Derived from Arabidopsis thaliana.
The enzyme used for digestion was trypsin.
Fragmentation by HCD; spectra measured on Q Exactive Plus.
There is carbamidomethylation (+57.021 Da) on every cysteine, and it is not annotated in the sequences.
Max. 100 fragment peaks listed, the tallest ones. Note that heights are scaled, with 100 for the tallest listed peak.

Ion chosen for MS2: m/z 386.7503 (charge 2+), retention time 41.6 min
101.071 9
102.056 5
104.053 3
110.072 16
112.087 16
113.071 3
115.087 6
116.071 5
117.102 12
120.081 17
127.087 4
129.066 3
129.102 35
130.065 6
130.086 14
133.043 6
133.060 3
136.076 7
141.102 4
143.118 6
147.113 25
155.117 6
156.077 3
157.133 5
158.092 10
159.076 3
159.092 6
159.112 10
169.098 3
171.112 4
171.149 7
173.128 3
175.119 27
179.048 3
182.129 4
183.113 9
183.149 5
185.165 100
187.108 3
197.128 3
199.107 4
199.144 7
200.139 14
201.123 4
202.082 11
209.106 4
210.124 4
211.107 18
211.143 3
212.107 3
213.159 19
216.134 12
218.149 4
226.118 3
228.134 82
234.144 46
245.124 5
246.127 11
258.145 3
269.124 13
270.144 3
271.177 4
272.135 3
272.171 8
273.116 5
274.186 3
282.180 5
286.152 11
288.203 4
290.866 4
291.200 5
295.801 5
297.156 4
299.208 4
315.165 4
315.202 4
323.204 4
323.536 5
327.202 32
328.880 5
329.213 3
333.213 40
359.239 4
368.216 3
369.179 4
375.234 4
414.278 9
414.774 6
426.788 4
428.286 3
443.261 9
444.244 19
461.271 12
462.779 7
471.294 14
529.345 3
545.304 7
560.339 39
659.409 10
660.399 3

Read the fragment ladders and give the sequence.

At charge 2+, a precursor m/z of 386.7503 gives a neutral mass of 771.486 Da.

Take water plus a proton (19.018) as the start and read the y series from the C-terminus:
y1 147.113: +128.095 = K
y2 234.144: +87.031 = S
y3 333.213: +99.069 = V
y4 461.271: +128.058 = Q
y5 560.339: +99.068 = V
y6 659.409: +99.070 = V
Subtract the last y ion from the whole peptide (MH+): 113.08 = L/I

Peptide matched to the spectrum: LVVQVSK, computed mass 771.485 Da. The mass differences alone cannot distinguish L from I.

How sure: very strong, 99%
What each peak is:
  185.165 a2
  234.144 y2
  333.213 y3
  560.339 y5
  129.102 y1-H2O
  327.202 int(VVQ)
  147.113 y1
  213.159 b2
  444.244 y4-NH3
  130.086 y1-NH3
  461.271 y4
  216.134 y2-H2O
  659.409 y6
  443.261 y4-H2O
  101.071 immonium Q
  297.156 int(QVS-H2O)
  315.165 int(QVS)
  315.202 y3-H2O